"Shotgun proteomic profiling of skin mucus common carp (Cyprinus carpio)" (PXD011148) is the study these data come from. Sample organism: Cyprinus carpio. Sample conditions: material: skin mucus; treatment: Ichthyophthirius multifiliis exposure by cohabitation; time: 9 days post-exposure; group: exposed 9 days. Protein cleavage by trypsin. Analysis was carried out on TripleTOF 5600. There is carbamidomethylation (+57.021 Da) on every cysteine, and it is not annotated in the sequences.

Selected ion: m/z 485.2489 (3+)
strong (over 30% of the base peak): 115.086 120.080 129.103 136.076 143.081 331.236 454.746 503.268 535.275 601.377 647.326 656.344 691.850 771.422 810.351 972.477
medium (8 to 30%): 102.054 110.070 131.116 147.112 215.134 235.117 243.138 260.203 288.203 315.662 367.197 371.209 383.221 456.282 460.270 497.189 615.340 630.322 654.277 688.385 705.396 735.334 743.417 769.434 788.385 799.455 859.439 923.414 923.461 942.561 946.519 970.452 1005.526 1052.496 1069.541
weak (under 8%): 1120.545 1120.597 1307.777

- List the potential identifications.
  AAELPHM(+15.99)DIEALK (99%)

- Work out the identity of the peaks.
  imm. E	102.054
imm. H	110.070
a2+	115.086
y1-H2O+	129.103
b2+	143.081
y1+	147.112
y3+	331.236
b4-H2O+	367.197
y4+	460.270
y9-CH4SO++	503.268
y9++	535.275
y11-H2O++	647.326
y11++	656.344
y6+	688.385
y12++	691.850
y7-CH4SO+	771.422
y8+	972.477
y9-NH3+	1052.496
y9+	1069.541

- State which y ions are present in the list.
  y1, y3, y4, y6, y8, y9, y11 and y12.

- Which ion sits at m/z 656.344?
  For m/z 656.344, the assignment is y11++: the last 11 residues (ELPHMDIEALK), charge 2+.